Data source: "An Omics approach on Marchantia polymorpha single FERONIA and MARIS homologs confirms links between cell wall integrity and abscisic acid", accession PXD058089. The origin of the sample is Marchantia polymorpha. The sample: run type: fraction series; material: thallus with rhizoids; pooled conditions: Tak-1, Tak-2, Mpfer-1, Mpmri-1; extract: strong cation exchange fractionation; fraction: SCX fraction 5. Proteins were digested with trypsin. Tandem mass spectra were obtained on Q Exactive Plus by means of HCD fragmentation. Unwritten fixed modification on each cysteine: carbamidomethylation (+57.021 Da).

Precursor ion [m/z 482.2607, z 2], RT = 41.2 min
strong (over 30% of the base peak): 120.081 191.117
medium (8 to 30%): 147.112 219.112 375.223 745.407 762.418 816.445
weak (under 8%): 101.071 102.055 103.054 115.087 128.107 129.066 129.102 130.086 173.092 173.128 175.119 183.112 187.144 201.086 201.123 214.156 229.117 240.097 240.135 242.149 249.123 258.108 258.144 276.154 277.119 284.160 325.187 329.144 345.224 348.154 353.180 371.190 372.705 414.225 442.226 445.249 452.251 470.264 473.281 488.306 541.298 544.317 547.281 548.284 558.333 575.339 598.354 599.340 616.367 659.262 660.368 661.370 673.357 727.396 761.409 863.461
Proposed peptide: FAEQIVEK
Confidence: 99%
Molecular formula: C44H70N10O14 | Calculated monoisotopic mass: 962.5073 Da | Neutral mass: 962.507 Da | Residues the ladder does not order: none
What each peak is: 147.112 [y1], 276.154 [y2], 375.223 [y3], 488.306 [y4], 616.367 [y5], 745.407 [y6], 816.445 [y7], 219.112 [b2], 348.154 [b3], 129.102 [y1-H2O], 130.086 [y1-NH3], 258.144 [y2-H2O], 598.354 [y5-H2O], 599.340 [y5-NH3], 727.396 [y6-H2O], 191.117 [a2], 173.092 [internal AE-CO], 201.086 [internal AE], 201.123 [internal VE-CO], 214.156 [internal QI-CO], 229.117 [internal VE], 240.097 [internal EQ-H2O], 242.149 [internal QI], 258.108 [internal EQ], 329.144 [internal AEQ], 353.180 [internal EQI-H2O], 371.190 [internal EQI], 442.226 [internal AEQI], 101.071 [Imm-Q], 102.055 [Imm-E], 120.081 [Imm-F]